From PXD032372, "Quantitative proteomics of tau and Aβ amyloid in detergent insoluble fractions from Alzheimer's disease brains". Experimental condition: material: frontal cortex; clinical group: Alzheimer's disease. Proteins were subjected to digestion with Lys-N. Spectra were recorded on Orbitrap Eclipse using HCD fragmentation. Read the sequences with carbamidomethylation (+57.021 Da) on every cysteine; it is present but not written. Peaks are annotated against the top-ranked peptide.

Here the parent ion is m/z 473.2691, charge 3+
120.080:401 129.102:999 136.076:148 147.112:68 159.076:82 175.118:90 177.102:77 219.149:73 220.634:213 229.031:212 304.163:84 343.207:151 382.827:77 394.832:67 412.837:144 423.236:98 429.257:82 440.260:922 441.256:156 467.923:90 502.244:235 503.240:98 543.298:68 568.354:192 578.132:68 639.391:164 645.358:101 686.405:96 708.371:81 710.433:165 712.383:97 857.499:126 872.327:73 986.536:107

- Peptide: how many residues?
  Peptide length = 13 residues.

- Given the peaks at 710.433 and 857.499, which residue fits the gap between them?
  The residue matching the gap of 147.066 is phenylalanine (F), residue mass 147.068.

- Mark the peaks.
  y1 at 175.118, y3 at 343.207, y4 at 440.260, y4++ at 220.634, y5 at 568.354, y6 at 639.391, y7 at 710.433, y8 at 857.499, y8++ at 429.257, y9 at 986.536, y10++ at 543.298, y12++ at 645.358, b6 at 708.371, y4-NH3 at 423.236, int. GFV at 304.163, immonium F at 120.080

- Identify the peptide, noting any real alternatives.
  KGFVEFAAKPPAR (prob. 0.99)

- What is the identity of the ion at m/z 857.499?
  The ion at m/z 857.499 is y8, corresponding to the last 8 residues (FAAKPPAR), charge 1+.